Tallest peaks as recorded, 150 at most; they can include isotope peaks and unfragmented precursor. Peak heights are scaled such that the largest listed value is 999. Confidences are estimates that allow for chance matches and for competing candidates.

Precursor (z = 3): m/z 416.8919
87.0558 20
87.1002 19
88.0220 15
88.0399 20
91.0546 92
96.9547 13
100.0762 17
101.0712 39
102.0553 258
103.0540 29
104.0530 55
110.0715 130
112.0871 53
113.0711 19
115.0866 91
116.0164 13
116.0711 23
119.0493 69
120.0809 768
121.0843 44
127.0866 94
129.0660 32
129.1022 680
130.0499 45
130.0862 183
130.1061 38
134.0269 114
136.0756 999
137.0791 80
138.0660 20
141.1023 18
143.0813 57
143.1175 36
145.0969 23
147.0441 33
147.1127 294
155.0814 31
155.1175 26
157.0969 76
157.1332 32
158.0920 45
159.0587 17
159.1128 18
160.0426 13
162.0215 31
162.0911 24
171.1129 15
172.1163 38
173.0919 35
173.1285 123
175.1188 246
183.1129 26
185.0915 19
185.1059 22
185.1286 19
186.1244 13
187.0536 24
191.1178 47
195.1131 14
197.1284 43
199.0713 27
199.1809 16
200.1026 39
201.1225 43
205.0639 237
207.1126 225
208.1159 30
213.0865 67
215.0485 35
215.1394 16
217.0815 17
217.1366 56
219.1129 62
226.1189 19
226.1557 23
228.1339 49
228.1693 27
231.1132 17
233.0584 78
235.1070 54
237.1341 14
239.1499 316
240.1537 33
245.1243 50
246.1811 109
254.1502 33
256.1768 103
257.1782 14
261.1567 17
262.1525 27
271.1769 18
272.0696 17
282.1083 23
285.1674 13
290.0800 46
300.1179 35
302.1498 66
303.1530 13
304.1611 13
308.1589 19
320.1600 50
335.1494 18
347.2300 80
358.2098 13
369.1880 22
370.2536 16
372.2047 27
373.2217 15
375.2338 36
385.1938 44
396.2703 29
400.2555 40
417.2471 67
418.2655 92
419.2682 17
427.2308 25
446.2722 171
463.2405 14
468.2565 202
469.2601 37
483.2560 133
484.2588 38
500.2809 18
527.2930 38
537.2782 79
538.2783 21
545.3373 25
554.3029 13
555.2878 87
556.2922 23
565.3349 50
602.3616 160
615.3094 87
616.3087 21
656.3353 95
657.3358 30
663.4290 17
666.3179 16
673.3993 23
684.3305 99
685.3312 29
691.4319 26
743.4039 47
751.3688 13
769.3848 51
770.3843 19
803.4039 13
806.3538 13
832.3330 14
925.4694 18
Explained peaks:
y1 +K	147.1127
y2 +V	246.1811
y3 +T	347.2300
y5 +FA	565.3349
b2 +VR	256.1768
b4 +PD	468.2565
b5 +S	555.2878
b6 +E	684.3305
y1-H2O	129.1022
y1-NH3	130.0862
y2-H2O	228.1693
y4-H2O	400.2555
y4-NH3²⁺	201.1225
b2-NH3	239.1499
b2-NH3²⁺	120.0809
b4-NH3²⁺	226.1189
b5-H2O	537.2782
b6-H2O	666.3179
a5	527.2930
a6	656.3353
internal PDS-H2O	282.1083
internal PDS	300.1179
internal FAT-H2O	302.1498
internal FAT	320.1600
internal RPD	369.1880
imm. D	88.0399
imm. E	102.0553
imm. R-NH3	112.0871
y1-H2O 13C	130.1061
b2-NH3 13C	240.1537
b2 13C	257.1782
internal FAT-H2O 13C	303.1530
b4 13C	469.2601
b5-H2O 13C	538.2783
b5 13C	556.2922
a6 13C	657.3358
b6 13C	685.3312
Rank 1: VRPDSEFATVK
Chance of being right: 0.99
PTMs: none | Elemental formula: C55H89N15O18 | Bond coverage: 7 of 10 | Precursor neutral mass: 1247.654 Da | Order not shown by the fragments: V1-R2, P3-D4, F7-A8

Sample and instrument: The digesting enzyme was trypsin. Fragmentation method: HCD.